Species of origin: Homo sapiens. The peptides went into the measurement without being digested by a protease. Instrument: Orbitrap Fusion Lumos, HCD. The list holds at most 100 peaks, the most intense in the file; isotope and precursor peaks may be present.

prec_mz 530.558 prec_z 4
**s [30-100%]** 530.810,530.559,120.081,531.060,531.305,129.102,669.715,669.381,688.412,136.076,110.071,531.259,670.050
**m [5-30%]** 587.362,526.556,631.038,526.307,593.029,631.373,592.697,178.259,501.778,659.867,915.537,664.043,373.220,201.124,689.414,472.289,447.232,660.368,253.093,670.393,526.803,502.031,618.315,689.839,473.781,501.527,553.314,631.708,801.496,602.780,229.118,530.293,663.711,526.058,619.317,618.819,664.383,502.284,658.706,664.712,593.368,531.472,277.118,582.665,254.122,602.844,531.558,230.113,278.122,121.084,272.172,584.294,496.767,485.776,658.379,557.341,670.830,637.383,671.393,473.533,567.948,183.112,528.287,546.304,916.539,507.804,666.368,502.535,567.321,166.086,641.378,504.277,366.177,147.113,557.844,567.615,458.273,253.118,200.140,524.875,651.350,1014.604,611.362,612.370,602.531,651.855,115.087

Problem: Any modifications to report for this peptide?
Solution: No, there is none to report.

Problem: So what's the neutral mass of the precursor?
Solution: 2118.203 Da. Working: subtract the proton mass 1.00728 from the m/z, then multiply by 4.

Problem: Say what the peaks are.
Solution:
m/z 110.071: immonium H
m/z 129.102: y1-H2O
m/z 147.113: y1
m/z 201.124: a2
m/z 229.118: b2
m/z 447.232: b8^2
m/z 458.273: y8^2
m/z 473.533: y17^4
m/z 473.781: y17^4+i
m/z 502.284: y18^4
m/z 502.535: y18^4+i
m/z 507.804: y9^2
m/z 526.058: parent-H2O^4
m/z 526.307: parent-NH3^4
m/z 526.556: parent-NH3^4+i
m/z 526.803: parent-NH3^4+2i
m/z 530.559: parent^4
m/z 530.810: parent^4+i
m/z 531.060: parent^4+2i
m/z 553.314: b10^2
m/z 557.341: y10^2
m/z 557.844: y10^2+i
m/z 582.665: b16^3
m/z 587.362: y5
m/z 592.697: y16^3
m/z 593.029: y16^3+i
m/z 593.368: y16^3+2i
m/z 602.844: b11^2
m/z 631.038: y17^3
m/z 631.373: y17^3+i
m/z 631.708: y17^3+2i
m/z 651.350: b12-NH3^2
m/z 651.855: b12-NH3^2+i
m/z 658.379: b18^3
m/z 659.867: b12^2
m/z 660.368: b12^2+i
m/z 669.381: y18^3
m/z 669.715: y18^3+i
m/z 670.050: y18^3+2i
m/z 670.393: y6-H2O
m/z 671.393: y6-H2O+i
m/z 688.412: y6
m/z 689.414: y6+i
m/z 801.496: y7
m/z 915.537: y8
m/z 916.539: y8+i
m/z 1014.604: y9

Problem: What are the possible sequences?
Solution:
1. IDDHRAGKIVVNLTGRLNK (0.99)